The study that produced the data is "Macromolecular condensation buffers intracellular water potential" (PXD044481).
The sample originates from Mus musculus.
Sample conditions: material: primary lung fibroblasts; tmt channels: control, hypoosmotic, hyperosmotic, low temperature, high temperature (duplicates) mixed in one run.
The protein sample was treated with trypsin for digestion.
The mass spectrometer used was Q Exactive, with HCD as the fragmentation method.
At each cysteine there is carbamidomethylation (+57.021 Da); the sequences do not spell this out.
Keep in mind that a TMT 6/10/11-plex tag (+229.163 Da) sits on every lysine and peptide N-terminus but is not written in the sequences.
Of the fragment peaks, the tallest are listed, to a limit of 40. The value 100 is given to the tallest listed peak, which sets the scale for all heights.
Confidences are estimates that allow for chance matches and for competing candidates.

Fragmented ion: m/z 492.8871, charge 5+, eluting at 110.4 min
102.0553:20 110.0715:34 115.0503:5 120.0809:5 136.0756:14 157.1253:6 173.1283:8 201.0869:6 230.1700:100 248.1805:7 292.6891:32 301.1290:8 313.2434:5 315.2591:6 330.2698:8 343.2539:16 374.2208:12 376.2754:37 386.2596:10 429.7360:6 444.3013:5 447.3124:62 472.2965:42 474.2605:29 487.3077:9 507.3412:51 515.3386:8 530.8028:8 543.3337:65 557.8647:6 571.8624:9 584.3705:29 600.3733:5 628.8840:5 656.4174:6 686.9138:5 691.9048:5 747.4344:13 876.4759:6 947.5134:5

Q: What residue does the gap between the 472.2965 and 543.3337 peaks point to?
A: The gap equals 71.0372 and corresponds to alanine (A), which has a residue mass of 71.0371.

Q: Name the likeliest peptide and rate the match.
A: LEALKEGGGSLAEYHAK, probability 0.99

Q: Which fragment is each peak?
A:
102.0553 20 Imm-E
110.0715 34 Imm-H
115.0503 5 internal GG
120.0809 5 unassigned
136.0756 14 Imm-Y
157.1253 6 unassigned
173.1283 8 unassigned
201.0869 6 internal EA
230.1700 100 intact tag
248.1805 7 unassigned
292.6891 32 y(3)++
301.1290 8 internal YH
313.2434 5 unassigned
315.2591 6 a(1)
330.2698 8 unassigned
343.2539 16 b(1)
374.2208 12 y(4)++
376.2754 37 y(1)
386.2596 10 unassigned
429.7360 6 y(5)-H2O++
444.3013 5 a(2)
447.3124 62 y(2)
472.2965 42 b(2)
474.2605 29 y(6)++
487.3077 9 internal KE
507.3412 51 b(5)++
515.3386 8 a(3)
530.8028 8 y(7)++
543.3337 65 b(3)
557.8647 6 unassigned
571.8624 9 b(6)++
584.3705 29 y(3)
600.3733 5 b(7)++
628.8840 5 b(8)++
656.4174 6 b(4)
686.9138 5 unassigned
691.9048 5 b(10)-H2O++
747.4344 13 y(4)
876.4759 6 y(5)
947.5134 5 y(6)

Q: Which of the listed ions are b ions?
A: b1, b2, b3, b4, b5, b6, b7 and b8.

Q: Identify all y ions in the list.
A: y1, y2, y3, y4, y5, y6 and y7.

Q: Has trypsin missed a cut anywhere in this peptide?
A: Number missed: 1, directly after K5.

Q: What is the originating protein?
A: Apolipoprotein A-I (APOA1, P15497, Bos taurus), residues 201 to 217.